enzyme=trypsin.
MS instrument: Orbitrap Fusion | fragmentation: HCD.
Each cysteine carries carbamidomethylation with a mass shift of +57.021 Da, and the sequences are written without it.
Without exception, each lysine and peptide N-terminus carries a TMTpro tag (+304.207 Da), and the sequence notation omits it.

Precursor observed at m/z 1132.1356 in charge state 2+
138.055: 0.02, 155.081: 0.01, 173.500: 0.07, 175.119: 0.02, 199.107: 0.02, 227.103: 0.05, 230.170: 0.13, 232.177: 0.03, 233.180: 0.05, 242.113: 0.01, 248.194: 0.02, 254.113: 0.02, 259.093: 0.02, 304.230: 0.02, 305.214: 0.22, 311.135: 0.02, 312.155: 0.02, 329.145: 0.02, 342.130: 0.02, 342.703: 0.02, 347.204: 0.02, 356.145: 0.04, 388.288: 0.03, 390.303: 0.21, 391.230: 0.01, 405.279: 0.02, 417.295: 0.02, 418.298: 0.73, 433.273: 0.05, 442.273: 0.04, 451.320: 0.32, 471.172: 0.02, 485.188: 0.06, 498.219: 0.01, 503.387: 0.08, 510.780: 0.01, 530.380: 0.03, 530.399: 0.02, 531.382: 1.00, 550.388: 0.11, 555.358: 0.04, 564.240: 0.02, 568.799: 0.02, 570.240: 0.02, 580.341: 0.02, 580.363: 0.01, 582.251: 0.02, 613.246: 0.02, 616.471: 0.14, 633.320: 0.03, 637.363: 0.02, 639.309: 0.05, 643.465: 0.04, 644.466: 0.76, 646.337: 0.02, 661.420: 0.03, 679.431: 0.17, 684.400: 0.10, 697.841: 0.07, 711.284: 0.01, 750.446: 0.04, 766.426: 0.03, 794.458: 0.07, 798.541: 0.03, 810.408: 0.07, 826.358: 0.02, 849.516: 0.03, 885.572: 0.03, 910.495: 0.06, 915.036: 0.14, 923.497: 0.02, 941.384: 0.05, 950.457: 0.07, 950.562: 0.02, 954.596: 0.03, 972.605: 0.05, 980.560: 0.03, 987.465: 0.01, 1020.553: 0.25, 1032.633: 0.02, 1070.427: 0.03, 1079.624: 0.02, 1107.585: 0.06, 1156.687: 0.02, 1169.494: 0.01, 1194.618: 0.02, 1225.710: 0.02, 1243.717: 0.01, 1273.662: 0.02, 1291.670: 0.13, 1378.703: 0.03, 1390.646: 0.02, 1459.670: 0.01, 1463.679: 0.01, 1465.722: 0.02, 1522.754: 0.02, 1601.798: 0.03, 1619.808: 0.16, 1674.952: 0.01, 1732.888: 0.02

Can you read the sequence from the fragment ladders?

The 2+ precursor at m/z 1132.1356 corresponds to a neutral mass of 2262.257 Da.

The y series is read from the C-terminus and starts from water plus a proton (19.018):
y1 451.320: +432.302 = K(+304.21)
y2 550.388: +99.068 = V
y3 679.431: +129.043 = E
y4 794.458: +115.027 = D
y5 923.497: +129.039 = E
y6 1020.553: +97.056 = P
y7 1107.585: +87.032 = S
y8 1194.618: +87.033 = S
y9 1291.670: +97.052 = P
y10 1378.703: +87.033 = S
y11 1465.722: +87.019 = S
y12 1522.754: +57.032 = G
y13 1619.808: +97.054 = P
y14 1732.888: +113.080 = L/I
From the last y ion up to MH+: 530.38 = possibly L/I + L/I, after taking off the terminal +304.21

b-ion ladder, read starting at the N-terminus, from a single proton (1.007):
b1 418.298: +417.291 = L/I with the terminal +304.21
b2 531.382: +113.084 = L/I
b3 644.466: +113.084 = L/I
b5 798.541: +154.075 = maybe G + P; order not shown
b6 885.572: +87.031 = S
b7 972.605: +87.033 = S
b9 1156.687: +184.082 = maybe P + S; order not shown
b10 1243.717: +87.030 = S

The assignment is LLLPGSSPSSPEDEVK, and calculation gives its mass as 2262.260 Da. Note that the steps do not separate L from I.

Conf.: confident
Matched peaks:
ion	m/z
PG internal	155.08
PE-CO internal	199.11
PE internal	227.10
PGS internal	242.11
whole tag	305.21
PGSS internal	329.15
PED internal	342.13
a1	390.30
b1	418.30
y1	451.32
PEDE internal	471.17
PSSPE internal	498.22
a2	503.39
b2	531.38
y2	550.39
PEDEV internal	570.24
PSSPED internal	613.25
a3	616.47
b3	644.47
y9²⁺	646.34
y3-H2O	661.42
y3	679.43
y4	794.46
b5	798.54
y13²⁺	810.41
b6	885.57
y5	923.50
b7-H2O	954.60
b7	972.61
y6	1020.55
y7	1107.59
b9	1156.69
y8	1194.62
b10-H2O	1225.71
b10	1243.72
y9-H2O	1273.66
y9	1291.67
y10	1378.70
y11	1465.72
y12	1522.75
y13-H2O	1601.80
y13	1619.81
y14	1732.89